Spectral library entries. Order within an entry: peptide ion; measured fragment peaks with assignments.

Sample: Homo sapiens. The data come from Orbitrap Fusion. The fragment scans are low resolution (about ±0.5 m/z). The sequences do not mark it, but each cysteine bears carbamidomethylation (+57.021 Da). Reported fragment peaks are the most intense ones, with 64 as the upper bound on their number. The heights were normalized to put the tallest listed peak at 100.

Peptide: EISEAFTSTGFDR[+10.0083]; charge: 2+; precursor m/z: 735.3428
129.1 14
130.1 7
136.0 25
137.1 18
147.1 7
155.1 9
159.0 10
171.1 8
173.1 11
175.0 7
185.1 40 y1
187.0 7
189.1 12
197.1 21
199.1 23
201.1 16
215.1 100 a2
216.1 15
217.0 31
219.1 6
225.1 15 b2-H2O
226.0 8
241.1 7
243.1 17 b2
244.1 7
252.1 7
268.2 7
270.1 9
277.1 7
283.1 10 y2-NH3
284.1 10
288.1 31
294.1 11
300.1 8 y2
312.1 22 b3-H2O
330.1 7 b3
366.1 12
417.1 8
423.1 13
429.3 7 y3-H2O
441.2 12 b4-H2O
504.2 16 y4
512.2 7 b5-H2O
551.3 11
605.3 16 y5
673.7 10
692.3 45 y6
693.3 12 y6 13C
775.3 9 y7-H2O
792.5 7
793.3 68 y7
794.3 17 y7 13C
922.4 9 y8-H2O
939.7 8
940.4 87 y8
941.4 30 y8 13C
993.5 7 y9-H2O
1005.4 9 b10-H2O
1011.4 64 y9
1012.4 28 y9 13C
1140.4 18 y10
1141.5 13 y10 13C
1227.5 80 y11
1228.5 43 y11 13C
Probability correct: 99%

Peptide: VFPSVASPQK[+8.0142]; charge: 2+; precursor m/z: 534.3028
110.0 8
120.1 26 immonium F
136.1 21
137.1 11
143.1 11
155.1 5 y1
157.0 10
167.1 5
169.1 6
171.1 5
173.0 5
175.0 7
185.1 22
187.1 100
188.1 11
189.1 5
201.1 5
207.1 9
209.0 5
215.1 33
216.1 5
219.1 20 a2
226.1 10
235.1 9
247.1 7 b2
252.1 9
256.1 9
266.1 8 y2-NH3
284.1 5
286.2 5
335.2 5
337.1 8
344.1 9 b3
353.4 6
355.2 6
362.2 22 y3-H2O
369.2 9
380.1 23 y3
411.3 16 y8^2
442.3 6
467.3 9 y4
468.3 5
498.2 10
528.3 5
538.3 9 y5
539.2 6
598.1 11
609.2 6
626.3 9
637.3 9 y6
638.3 5 y6 13C
665.3 5
670.3 8 b7-H2O
683.0 8
704.3 5
723.4 75
724.3 50 y7
725.3 14 y7 13C
789.4 8
821.4 18 y8
822.4 8 y8 13C
834.4 7
852.4 25
853.4 10
Probability correct: 99%

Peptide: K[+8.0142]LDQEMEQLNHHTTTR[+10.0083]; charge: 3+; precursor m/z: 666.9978
173.0 22
175.0 34
185.1 51 y1
203.1 34
204.1 26
205.1 21
219.2 20
232.1 22 b2-H2O
239.1 25
240.1 21
252.1 21
258.0 37
261.0 21
313.3 25 y5^2
359.0 37
373.1 31 y9^3
381.4 25
387.2 25 y3
399.2 26
449.3 22
486.4 21 y8-H2O^2
488.2 74 y4
495.2 21 y8^2
550.5 30
586.2 31
606.3 20
607.4 26
609.4 21
622.2 21 b5
625.3 100 y5
626.3 34 y5 13C
650.2 23
655.2 23
657.4 22
658.3 30
660.6 22
661.6 52
689.3 26 y11^2
719.0 38
733.5 20
744.1 21
745.2 37
753.7 39 y12^2
760.3 37
761.3 20
762.3 75 y6
763.4 28 y6 13C
769.9 26
800.4 23
809.1 34
810.0 38
811.2 23
818.4 20
864.1 26
866.6 26
867.4 20
875.4 49 y14^2
876.4 86 y7
899.5 20
923.4 26
932.1 40 y15^2
989.4 31 y8
1117.5 27 y9
1118.5 22 y9 13C
Probability correct: 99%

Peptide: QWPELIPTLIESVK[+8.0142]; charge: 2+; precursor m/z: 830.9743
155.1 4 y1
156.1 9
159.0 14 immonium W
185.1 5
187.1 5
199.1 15
227.1 46
228.1 7
242.2 6
254.1 4 y2
269.1 32
270.1 50
271.1 8
287.2 63 a2
288.1 14
294.1 7
297.1 32 b2-H2O
298.1 18
299.1 4
312.2 14
315.1 15 b2
340.2 50
341.1 20 y3
395.1 7 b3-NH3
397.3 7
425.3 20
426.2 6
453.2 14 y4-NH3
454.2 5 y4-NH3 13C
470.3 12 y4
523.3 5 b4-H2O
524.2 17 b4-NH3
525.2 6 b4-NH3 13C
554.3 10
555.3 5
583.4 8 y5
609.3 5
623.3 7
637.2 6 b5-NH3
641.3 5
678.3 5 y6-H2O
696.4 5 y6
722.4 9
723.4 6
749.4 6 b6-H2O
764.4 5
822.2 7
876.5 5 y8-H2O
877.5 5
878.5 5
893.5 4
894.5 100 y8
895.5 59 y8 13C
896.5 14
1007.5 19 y9
1008.6 13 y9 13C
1120.6 12 y10
1121.6 11 y10 13C
1175.6 5
1249.6 6 y11
1250.7 6
1346.7 51 y12
1347.7 49 y12 13C
1348.7 22
Probability correct: 99%